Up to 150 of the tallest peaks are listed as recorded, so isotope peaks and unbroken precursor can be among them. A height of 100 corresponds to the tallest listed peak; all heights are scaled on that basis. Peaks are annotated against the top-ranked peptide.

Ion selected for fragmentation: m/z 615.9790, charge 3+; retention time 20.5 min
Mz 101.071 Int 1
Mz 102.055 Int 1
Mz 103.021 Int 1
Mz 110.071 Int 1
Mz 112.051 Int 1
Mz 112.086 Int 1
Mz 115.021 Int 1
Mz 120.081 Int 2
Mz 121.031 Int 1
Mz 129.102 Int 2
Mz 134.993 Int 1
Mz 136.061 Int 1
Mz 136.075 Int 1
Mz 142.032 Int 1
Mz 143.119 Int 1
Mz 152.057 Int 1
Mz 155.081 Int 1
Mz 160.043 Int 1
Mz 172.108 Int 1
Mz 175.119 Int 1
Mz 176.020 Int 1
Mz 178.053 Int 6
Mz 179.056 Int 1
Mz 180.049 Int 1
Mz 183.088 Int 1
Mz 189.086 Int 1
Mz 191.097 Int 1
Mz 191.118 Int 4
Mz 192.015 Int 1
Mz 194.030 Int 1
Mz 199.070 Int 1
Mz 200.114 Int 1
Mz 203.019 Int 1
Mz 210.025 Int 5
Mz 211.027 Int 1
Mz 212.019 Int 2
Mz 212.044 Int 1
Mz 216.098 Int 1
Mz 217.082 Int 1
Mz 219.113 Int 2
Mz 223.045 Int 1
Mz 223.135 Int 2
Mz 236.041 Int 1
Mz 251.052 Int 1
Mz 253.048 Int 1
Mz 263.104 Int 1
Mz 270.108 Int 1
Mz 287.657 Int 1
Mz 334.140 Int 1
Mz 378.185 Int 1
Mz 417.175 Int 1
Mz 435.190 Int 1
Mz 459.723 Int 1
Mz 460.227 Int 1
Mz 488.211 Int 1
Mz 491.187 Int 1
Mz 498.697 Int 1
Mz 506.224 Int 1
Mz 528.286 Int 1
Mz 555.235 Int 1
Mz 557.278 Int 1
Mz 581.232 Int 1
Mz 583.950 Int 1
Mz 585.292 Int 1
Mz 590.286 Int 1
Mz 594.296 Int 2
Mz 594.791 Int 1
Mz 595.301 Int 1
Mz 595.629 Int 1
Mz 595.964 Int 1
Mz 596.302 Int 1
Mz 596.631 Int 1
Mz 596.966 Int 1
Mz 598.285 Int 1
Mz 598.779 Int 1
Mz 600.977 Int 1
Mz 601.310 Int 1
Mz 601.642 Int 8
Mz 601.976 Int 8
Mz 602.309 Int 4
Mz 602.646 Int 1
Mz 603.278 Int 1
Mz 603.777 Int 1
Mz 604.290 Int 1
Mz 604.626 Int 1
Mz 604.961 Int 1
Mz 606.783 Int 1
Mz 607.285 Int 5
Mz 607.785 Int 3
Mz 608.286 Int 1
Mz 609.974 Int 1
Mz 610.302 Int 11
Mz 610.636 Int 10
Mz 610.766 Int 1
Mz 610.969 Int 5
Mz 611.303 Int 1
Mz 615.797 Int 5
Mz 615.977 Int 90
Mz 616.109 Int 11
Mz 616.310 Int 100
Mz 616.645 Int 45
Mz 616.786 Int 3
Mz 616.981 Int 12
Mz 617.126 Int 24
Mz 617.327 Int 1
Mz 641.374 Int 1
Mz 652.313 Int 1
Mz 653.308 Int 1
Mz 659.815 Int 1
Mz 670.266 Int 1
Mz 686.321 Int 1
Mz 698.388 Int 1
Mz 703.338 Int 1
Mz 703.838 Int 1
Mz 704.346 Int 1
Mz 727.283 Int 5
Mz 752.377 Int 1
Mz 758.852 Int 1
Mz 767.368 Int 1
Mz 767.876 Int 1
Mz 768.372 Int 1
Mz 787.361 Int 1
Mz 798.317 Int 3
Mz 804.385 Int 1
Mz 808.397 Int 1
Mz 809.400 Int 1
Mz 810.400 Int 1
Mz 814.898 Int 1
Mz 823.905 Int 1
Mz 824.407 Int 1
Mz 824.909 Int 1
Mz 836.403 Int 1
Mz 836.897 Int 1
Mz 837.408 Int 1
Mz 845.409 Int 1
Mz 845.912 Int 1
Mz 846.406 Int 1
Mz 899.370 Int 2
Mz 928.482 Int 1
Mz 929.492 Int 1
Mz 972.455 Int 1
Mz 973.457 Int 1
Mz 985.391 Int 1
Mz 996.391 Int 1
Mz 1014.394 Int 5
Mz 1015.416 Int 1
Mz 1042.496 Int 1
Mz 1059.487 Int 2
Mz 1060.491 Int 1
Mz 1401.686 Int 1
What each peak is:
Q immonium 101.071
E immonium 102.055
R-NH3 immonium 112.086
y1 175.119
b1 200.114
y3(2+) 223.135
y4(2+) 287.657
y7(2+) 459.723
y7(2+) iso1 460.227
b4 528.286
y4-NH3 557.278
y10(2+) 603.278
y10(2+) iso1 603.777
p-H2O(3+) 609.974
p-NH3(3+) 610.302
p-NH3(3+) iso1 610.636
p-NH3(3+) iso2 610.969
p-NH3(3+) iso3 611.303
p(3+) 615.977
p(3+) iso1 616.310
p(3+) iso2 616.645
p(3+) iso3 616.981
b5 641.374
y11(2+) 659.815
y5-NH3 686.321
b6 698.388
y5 703.338
y5 iso1 704.346
y13-NH3(2+) 758.852
y13(2+) 767.368
y13(2+) iso1 767.876
y13(2+) iso2 768.372
y6-NH3 787.361
y6 804.385
y14-H2O(2+) 814.898
y14(2+) 823.905
y14(2+) iso1 824.407
y14(2+) iso2 824.909
b14(2+) 836.403
b8 928.482
b8 iso1 929.492
Proposed sequence: (carb)-RLQSIGTENTEENRR - likely

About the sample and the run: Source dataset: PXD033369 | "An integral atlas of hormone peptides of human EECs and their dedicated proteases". Material from Homo sapiens was analysed. Human ileum-derived organoids with doxycycline-inducible NEUROG3 were differentiated into enteroendocrine cells to study prohormone processing. CRISPR-Cas9 knockouts of hormone-processing proteases (PCSK1, PCSK2, PCSK1/PCSK2, CPE, CPB1 and others) were compared with parental and wild-type sibling clones by peptidomics of intracellular lysates and stimulated secretomes, in technical triplicates. Recorded for this sample: genotype: CPE knockout. Digestion enzyme: trypsin. Acquired on Orbitrap Exploris 480.